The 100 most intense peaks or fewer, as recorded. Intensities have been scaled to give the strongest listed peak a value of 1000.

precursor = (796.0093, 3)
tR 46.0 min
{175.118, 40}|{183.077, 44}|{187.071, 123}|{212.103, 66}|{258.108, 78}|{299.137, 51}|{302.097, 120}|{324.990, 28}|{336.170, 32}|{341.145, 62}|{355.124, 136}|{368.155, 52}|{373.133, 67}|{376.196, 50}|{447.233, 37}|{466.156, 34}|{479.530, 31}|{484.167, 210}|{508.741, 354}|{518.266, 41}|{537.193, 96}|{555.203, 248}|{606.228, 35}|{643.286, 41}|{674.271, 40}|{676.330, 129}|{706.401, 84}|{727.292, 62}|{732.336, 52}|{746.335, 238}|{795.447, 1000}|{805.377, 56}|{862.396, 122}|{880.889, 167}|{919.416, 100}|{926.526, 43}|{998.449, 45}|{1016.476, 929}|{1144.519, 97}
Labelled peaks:
175.12,y1+ +R
376.20,y4+ +GSG
447.23,y5+ +A
518.27,y6+ +A
676.33,y8+ +GT
805.38,y9+ +E
862.40,y10+ +G
919.42,y11+ +G
1016.48,y12+ +P
508.74,y12++
1144.52,y14+ +GA
880.89,y21++
183.08,b2+ +(pyro)-QA
355.12,b4+ +DG
484.17,b5+ +E
555.20,b6+ +A
998.45,y12-H2O+
466.16,b5-H2O+
537.19,b6-H2O+
187.07,internal AD
212.10,internal PN
258.11,internal GEA
302.10,internal DGE
341.15,internal PGGE
373.13,internal ADGE
Proposed sequence: (pyro)-QADGEAAPNSSGSSGAPGGEGTAAGSGR 99%
Mods: cyclisation to pyroglutamate on the N-terminus | Molecular formula: C92H144N32O43 | Error: -0.2 ppm | Explained intensity: 66% | Backbone bonds with an ion: 15 of 27 | Neutral mass: 2385.006 Da

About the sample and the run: The sample is from Chlamydomonas reinhardtii. Protease used: trypsin. Note that the instrument was Q Exactive HF.